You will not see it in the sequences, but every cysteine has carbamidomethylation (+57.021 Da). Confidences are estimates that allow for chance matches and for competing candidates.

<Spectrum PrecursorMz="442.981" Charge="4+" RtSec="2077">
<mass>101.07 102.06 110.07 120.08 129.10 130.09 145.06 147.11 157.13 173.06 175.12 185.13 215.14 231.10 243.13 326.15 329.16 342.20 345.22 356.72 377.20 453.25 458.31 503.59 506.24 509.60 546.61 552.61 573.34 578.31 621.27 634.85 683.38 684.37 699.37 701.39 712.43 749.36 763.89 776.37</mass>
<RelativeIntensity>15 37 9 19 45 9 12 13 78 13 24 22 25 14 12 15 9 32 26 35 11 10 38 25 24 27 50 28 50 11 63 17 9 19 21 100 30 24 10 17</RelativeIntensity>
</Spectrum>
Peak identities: 175.12 [y1 +R], 377.20 [y3 +MA], 506.24 [y4 +E], 621.27 [y5 +D], 749.36 [y6 +K], 578.31 [y9 2+ +RHL], 634.85 [y10 2+ +I], 699.37 [y11 2+ +E], 763.89 [y12 2+ +E], 509.60 [y12 3+], 552.61 [y13 3+ +E], 243.13 [b2 +LE], 215.14 [a2], 102.06 [imm E], 110.07 [imm H]
Peptide matches: {"LEEEIRHLKDEMAR": "high, 99%"}
Modifications: none; Molecular formula: C74H125N23O25S; Calculated monoisotopic mass: 1767.8938 Da; Matched intensity: 33%; Cleavages seen: 10 of 13; Source protein: Desmin (DES, P17661); Protein positions: 370-383; Taxon: Homo sapiens

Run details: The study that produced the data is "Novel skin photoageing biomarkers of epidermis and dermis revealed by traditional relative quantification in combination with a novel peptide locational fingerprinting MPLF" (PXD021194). The sample was obtained from Homo sapiens. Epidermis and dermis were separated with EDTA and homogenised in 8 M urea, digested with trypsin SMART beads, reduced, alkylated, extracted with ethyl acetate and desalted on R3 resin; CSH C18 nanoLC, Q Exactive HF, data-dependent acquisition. The protein sample was treated with trypsin for digestion.